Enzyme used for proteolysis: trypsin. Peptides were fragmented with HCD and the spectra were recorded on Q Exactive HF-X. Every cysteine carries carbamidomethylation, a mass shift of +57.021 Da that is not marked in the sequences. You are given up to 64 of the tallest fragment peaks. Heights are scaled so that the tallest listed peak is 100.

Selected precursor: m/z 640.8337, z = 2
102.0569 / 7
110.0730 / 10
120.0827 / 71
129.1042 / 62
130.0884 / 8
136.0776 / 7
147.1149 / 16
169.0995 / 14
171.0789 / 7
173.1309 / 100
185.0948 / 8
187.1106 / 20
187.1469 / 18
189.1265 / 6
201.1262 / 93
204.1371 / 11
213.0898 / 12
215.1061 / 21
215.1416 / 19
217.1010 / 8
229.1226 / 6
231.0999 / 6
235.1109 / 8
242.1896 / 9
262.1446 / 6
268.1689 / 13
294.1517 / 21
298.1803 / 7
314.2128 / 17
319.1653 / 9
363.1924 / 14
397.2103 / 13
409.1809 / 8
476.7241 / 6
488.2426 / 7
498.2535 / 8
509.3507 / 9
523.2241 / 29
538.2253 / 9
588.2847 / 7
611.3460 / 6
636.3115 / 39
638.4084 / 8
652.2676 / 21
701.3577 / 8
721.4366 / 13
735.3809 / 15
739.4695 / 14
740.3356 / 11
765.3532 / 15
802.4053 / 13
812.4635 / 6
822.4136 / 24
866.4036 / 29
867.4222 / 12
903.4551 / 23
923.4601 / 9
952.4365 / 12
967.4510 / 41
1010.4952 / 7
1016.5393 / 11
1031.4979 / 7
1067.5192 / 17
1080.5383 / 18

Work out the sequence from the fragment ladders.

The precursor is at m/z 640.8337, its charge is 2+, and its neutral mass is 1279.653 Da.

y ladder, read from the C-terminal end, beginning with water plus a proton (19.018):
y1 147.1149: +128.0971 = K
y2 294.1517: +147.0368 = M(+15.99)
y3 409.1809: +115.0292 = D
y4 538.2253: +129.0444 = E
y5 652.2676: +114.0423 = N
y6 765.3532: +113.0856 = L/I
y7 866.4036: +101.0504 = T
y8 967.4510: +101.0474 = T
y9 1080.5383: +113.0873 = L/I
Final y -> MH+: 200.12 = a gap that may be L/I + S, or T + V (this step gives no order)

We read the b series from the N-terminus, starting from a proton (1.007):
b2 201.1262: +200.1189 = a gap that may be L/I + S, or T + V (this step gives no order)
b3 314.2128: +113.0866 = L/I

From these steps alone: {200.1189}LTTLNEDM(ox)K. Read L as L or I.

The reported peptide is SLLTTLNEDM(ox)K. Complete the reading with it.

SL weighs 200.116, for the gap of 200.1189.
Peptide mass: 1279.633 Da (calculated).

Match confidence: high
Fragment ions: 147.1149 -> y1, 294.1517 -> y2, 409.1809 -> y3, 538.2253 -> y4, 652.2676 -> y5, 765.3532 -> y6, 866.4036 -> y7, 967.4510 -> y8, 1080.5383 -> y9, 201.1262 -> b2, 314.2128 -> b3, 129.1042 -> y1-H2O, 130.0884 -> y1-NH3, 701.3577 -> y6-CH4SO, 802.4053 -> y7-CH4SO, 903.4551 -> y8-CH4SO, 1016.5393 -> y9-CH4SO, 173.1309 -> a2, 102.0569 -> imm. E